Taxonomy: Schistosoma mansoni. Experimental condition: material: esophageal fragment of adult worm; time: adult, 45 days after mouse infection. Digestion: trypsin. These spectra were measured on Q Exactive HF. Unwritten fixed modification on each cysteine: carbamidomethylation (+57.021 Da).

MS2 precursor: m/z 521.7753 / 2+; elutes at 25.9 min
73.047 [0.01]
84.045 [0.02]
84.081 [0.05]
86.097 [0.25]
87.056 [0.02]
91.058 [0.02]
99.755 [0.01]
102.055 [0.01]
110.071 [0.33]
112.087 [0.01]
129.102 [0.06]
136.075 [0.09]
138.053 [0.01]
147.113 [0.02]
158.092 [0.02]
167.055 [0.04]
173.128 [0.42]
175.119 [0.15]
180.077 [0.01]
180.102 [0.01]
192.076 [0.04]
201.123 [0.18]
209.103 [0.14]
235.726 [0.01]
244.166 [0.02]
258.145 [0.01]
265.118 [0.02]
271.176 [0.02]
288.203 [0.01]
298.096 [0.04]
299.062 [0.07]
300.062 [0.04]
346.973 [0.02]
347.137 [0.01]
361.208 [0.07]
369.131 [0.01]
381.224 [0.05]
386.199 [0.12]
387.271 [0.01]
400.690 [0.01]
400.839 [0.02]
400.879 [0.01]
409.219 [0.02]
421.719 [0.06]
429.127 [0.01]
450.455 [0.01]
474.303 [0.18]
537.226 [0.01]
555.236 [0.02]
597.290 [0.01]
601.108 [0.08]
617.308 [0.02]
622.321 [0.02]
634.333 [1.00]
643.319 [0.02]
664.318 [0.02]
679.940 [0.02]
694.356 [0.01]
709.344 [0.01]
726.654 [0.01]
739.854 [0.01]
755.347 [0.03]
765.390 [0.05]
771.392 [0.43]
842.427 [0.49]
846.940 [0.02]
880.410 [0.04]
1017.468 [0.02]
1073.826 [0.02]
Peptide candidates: {"SLAHCSVIR": "99%"}
Mods: only the fixed ones | Formula: C43H75N15O13S | Error: -2.8 ppm | Intensity explained: 78% | Bonds covered: 7 of 8 | Residues the ladder does not order: S1-L2
Peak assignments: y1 at 175.119, y2 at 288.203, y3 at 387.271, y4 at 474.303, y5 at 634.333, y6 at 771.392, y6^2+ at 386.199, y7 at 842.427, y7^2+ at 421.719, b2 at 201.123, b4 at 409.219, b7 at 755.347, y1-NH3 at 158.092, y2-NH3 at 271.176, y5-NH3 at 617.308, a2 at 173.128, a3 at 244.166, a4 at 381.224, internal AH at 209.103, internal HC at 298.096, internal CSV at 347.137, internal AHC at 369.131, immonium L/I at 86.097, immonium H at 110.071, immonium R-NH3 at 112.087